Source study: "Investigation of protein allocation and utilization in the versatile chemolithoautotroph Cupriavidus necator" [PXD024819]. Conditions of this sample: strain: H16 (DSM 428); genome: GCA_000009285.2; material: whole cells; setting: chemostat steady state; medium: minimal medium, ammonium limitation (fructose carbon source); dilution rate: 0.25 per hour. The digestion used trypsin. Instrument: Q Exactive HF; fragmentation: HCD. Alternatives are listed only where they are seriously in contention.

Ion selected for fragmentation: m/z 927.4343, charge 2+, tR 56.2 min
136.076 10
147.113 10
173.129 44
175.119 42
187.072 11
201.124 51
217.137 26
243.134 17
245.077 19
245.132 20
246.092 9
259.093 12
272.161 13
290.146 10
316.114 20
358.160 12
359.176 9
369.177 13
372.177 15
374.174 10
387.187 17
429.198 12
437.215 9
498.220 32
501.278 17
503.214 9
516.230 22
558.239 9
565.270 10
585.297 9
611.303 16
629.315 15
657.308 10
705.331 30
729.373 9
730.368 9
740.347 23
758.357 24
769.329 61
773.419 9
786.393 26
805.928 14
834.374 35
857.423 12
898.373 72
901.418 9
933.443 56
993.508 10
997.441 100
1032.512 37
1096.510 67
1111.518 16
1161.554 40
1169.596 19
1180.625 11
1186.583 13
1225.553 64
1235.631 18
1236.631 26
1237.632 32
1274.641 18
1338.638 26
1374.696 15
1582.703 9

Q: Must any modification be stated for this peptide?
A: Yes; oxidation on M12.

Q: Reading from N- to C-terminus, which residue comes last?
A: The residue is arginine (R).

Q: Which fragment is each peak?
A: 173.129 a(2) | 175.119 y(1) | 187.072 internal-AD | 201.124 b(2) | 243.134 internal-EL | 245.077 internal-DE | 272.161 b(3) | 290.146 y(2) | 316.114 internal-ADE | 358.160 internal-DEL | 369.177 b(4)-H2O | 372.177 internal-ELE | 387.187 b(4) | 429.198 internal-LADE | 437.215 y(3) | 498.220 b(5)-H2O | 516.230 b(5) | 565.270 y(4) | 611.303 b(6)-H2O | 629.315 b(6) | 705.331 y(6)-CH4SO | 740.347 b(7)-H2O | 758.357 b(7) | 769.329 y(6) | 834.374 y(7)-CH4SO | 857.423 b(8) | 898.373 y(7) | 933.443 y(8)-CH4SO | 997.441 y(8) | 1032.512 y(9)-CH4SO | 1096.510 y(9) | 1161.554 y(10)-CH4SO | 1225.553 y(10) | 1274.641 y(11)-CH4SO | 1338.638 y(11) | 1582.703 y(13)

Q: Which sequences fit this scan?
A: SLADELEVVEGM(+15.99)QFDR
P(correct): 99%
Likely interfering peptide: NMITGAAQMDGAILVC(+57.02)SAADGPMPQTR (3+, m/z 926.10): 246.092 b(2) | 359.176 b(3) | 501.278 y(4) | 729.373 y(6) | 786.393 y(7) | 901.418 y(8)